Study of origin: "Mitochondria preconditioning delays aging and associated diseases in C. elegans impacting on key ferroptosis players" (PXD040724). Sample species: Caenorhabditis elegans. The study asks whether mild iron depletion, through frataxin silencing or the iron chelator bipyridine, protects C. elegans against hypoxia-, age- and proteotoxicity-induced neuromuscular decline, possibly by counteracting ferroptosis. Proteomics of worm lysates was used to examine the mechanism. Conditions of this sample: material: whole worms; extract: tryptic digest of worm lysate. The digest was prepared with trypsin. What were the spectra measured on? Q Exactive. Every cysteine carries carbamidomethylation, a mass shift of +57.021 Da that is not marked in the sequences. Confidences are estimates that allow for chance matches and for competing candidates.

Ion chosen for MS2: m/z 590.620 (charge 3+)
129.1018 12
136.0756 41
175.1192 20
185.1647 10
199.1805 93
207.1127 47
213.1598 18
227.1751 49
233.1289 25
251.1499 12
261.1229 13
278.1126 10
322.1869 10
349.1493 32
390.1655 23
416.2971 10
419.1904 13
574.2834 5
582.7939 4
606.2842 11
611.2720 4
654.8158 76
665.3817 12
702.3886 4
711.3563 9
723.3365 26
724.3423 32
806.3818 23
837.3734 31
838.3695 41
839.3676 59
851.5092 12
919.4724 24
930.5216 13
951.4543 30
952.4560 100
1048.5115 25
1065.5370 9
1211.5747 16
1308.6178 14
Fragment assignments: {"175.1192": "y1", "416.2971": "y3", "806.3818": "y6", "919.4724": "y7", "1048.5115": "y8", "1211.5747": "y9", "606.2842": "y9++", "1308.6178": "y10", "654.8158": "y10++", "711.3563": "y11++", "349.1493": "b3", "207.1127": "a2", "390.1655": "internal-PYE", "136.0756": "imm(Y)"}
Best candidate: AYNIPYEICDDKLR
Reliability: very strong
Lower-ranked matches: -
Modifications: only the fixed ones | Calculated monoisotopic mass: 1768.8454 Da | Explained intensity: 36% | Bonds covered: 8 of 13 | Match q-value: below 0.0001 | Protein: CaDmium Responsive (cdr-2, G5ECX9) | Order not fixed by the main ion series: A1-N3, C9-D11, K12-L13